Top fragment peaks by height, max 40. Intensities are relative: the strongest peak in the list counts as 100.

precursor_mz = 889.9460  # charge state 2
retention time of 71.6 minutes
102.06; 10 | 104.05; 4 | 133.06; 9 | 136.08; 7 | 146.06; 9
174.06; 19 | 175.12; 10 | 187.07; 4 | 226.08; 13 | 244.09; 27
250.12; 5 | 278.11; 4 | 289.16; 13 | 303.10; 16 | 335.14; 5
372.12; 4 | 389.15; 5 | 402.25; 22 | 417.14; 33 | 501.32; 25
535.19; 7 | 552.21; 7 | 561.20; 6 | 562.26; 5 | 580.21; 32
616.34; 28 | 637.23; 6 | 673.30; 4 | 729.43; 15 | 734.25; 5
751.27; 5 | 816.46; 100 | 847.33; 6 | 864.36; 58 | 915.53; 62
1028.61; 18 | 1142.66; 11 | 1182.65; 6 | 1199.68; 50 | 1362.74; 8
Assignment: (+42.01)-MENYGNLVSLDVLNR, high
Chemical formula: C76H123N21O26S
Monoisotopic mass: 1777.8669 Da
Precursor mass error: +5.9 ppm
Matched intensity: 95%
Measured neutral mass: 1777.877 Da
Stretches of unproven order: none
Identified fragments: 102.06: imm. E, 104.05: imm. M, 136.08: imm. Y, 146.06: a1, 174.06: b1, 175.12: y1, 226.08: internal EN-H2O, 244.09: internal EN, 250.12: internal NY-CO, 278.11: internal NY, 289.16: y2, 303.10: b2, 335.14: internal NYG, 389.15: a3, 402.25: y3, 417.14: b3, 501.32: y4, 552.21: a4, 580.21: b4, 616.34: y5, 637.23: b5, 729.43: y6, 734.25: b6-NH3, 751.27: b6, 816.46: y7, 847.33: b7-NH3, 864.36: b7, 915.53: y8, 1028.61: y9, 1142.66: y10, 1182.65: y11-NH3, 1199.68: y11, 1362.74: y12

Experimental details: The sample analysed here came from Homo sapiens. Dissociation method: HCD.